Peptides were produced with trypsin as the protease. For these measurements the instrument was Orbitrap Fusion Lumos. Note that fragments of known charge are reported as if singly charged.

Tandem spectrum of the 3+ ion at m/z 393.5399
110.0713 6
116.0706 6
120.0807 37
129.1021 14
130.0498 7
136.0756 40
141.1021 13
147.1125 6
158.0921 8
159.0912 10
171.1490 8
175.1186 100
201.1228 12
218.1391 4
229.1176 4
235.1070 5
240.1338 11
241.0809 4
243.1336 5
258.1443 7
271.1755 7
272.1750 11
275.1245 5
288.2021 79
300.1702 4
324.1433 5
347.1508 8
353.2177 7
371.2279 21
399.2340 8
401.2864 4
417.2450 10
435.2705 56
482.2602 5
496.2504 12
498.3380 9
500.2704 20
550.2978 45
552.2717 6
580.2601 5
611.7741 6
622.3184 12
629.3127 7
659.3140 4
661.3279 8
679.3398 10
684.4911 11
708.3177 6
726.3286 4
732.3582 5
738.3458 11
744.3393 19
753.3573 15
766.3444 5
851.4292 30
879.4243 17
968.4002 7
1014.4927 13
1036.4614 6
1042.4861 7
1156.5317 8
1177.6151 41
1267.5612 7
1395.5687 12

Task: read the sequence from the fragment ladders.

Since the precursor at m/z 393.5399 has charge 3+, its neutral mass is 1177.598 Da.

y series (read from the C-terminus; start 19.018, water plus a proton):
y1 175.1186: +156.1008 = R
y2 288.2021: +113.0835 = L/I
y3 435.2705: +147.0684 = F
y4 550.2978: +115.0273 = D
y5 679.3398: +129.0420 = E
From the last y ion to the intact peptide (MH+): 499.27 = an unread stretch

b ladder from the N-terminus, baseline proton = 1.007:
b2 258.1443: +257.1370 = a gap consistent with E + K, or R + T
b3 371.2279: +113.0836 = L/I
b4 500.2704: +129.0425 = E
b5 629.3127: +129.0423 = E
b6 744.3393: +115.0266 = D
Taking water and the last b ion from MH+ leaves 416.26 = an unread stretch

Partial sequence: <257.1370>LEEDFLR. L stands for leucine or isoleucine, which have the same mass.

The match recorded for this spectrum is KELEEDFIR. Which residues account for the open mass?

The gap of 257.1370 is KE, calculated 257.138.
Peptide mass: 1177.598 Da (calculated).

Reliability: near certain, 99%
Ions assigned:
120.0807: imm. F
158.0921: y1-NH3
175.1186: y1
218.1391: y3++
240.1338: b2-H2O
243.1336: internal EL
258.1443: b2
271.1755: y2-NH3
288.2021: y2
353.2177: b3-H2O
371.2279: b3
435.2705: y3
482.2602: b4-H2O
500.2704: b4
550.2978: y4
629.3127: b5
661.3279: y5-H2O
679.3398: y5
726.3286: b6-H2O
744.3393: b6